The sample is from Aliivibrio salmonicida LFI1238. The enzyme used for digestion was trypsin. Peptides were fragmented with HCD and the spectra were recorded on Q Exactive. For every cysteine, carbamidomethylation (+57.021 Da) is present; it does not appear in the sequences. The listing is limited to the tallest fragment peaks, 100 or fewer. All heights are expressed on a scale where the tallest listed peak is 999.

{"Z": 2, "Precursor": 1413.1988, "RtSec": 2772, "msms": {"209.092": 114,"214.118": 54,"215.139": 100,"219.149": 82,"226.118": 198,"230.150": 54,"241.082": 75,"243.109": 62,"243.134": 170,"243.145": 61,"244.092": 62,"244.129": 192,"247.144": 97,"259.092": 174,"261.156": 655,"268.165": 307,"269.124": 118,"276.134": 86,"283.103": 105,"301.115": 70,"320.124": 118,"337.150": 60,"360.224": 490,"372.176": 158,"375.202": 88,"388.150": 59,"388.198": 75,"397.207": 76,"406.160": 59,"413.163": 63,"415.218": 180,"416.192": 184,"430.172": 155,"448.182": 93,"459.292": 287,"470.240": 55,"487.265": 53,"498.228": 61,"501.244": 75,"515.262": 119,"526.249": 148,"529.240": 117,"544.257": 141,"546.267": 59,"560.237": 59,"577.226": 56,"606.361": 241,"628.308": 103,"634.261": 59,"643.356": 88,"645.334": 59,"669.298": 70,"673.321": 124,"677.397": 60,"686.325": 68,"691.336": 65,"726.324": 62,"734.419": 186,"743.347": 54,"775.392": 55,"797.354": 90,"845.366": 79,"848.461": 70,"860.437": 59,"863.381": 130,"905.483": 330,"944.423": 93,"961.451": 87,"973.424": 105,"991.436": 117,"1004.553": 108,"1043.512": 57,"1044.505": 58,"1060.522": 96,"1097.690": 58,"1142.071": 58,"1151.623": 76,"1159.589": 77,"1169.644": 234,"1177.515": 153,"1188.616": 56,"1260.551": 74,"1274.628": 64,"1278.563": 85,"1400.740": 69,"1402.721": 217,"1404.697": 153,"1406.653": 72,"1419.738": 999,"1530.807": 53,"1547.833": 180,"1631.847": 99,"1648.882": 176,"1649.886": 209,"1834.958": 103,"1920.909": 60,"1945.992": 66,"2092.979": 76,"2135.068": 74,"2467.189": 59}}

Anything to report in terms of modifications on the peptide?
No, none to report.

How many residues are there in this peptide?
A total of 26 residues.

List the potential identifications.
ATIEEFGDQWTKPGNFVGNGAFVVNK 99%

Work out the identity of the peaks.
214.118  internal VN
215.139  internal TI
219.149  internal FV-CO
230.150  internal TK
241.082  internal EE-H2O
243.109  internal NGA
243.134  internal IE
243.145  y2-H2O
244.092  internal DQ
244.129  y2-NH3
247.144  internal FV
259.092  internal EE
261.156  y2
268.165  b3-H2O
269.124  internal PGN
276.134  internal GAF
301.115  internal GDQ
320.124  internal FGD
360.224  y3
372.176  internal IEE
375.202  internal GAFV
388.150  internal EEF-H2O
397.207  b4-H2O
406.160  internal EEF
415.218  b4
416.192  internal QWT
430.172  internal DQW
448.182  internal FGDQ
459.292  y4
515.262  internal PGNFV
526.249  b5-H2O
544.257  b5
606.361  y5
673.321  b6-H2O
677.397  y6
691.336  b6
734.419  y7
743.347  b13-H2O++
845.366  b8-H2O
848.461  y8
863.381  b8
905.483  y9
973.424  b9-H2O
991.436  b9
1004.553  y10
1151.623  y11
1177.515  b10
1260.551  b11-H2O
1278.563  b11
1402.721  y14-NH3
1406.653  b12
1419.738  y14
1530.807  y15-NH3
1547.833  y15
1631.847  y16-NH3
1648.882  y16
1649.886  y16 isotope
1834.958  y17
1920.909  b17
1945.992  y18-NH3
2135.068  y20

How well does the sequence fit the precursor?
Since the calculated m/z is 1413.1983, the error works out to +0.4 ppm.

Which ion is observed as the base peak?
m/z 1419.738: y14, the last 14 residues (PGNFVGNGAFVVNK), charge 1+.

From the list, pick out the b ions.
b4, b5, b6, b8, b9, b10, b11, b12 and b17.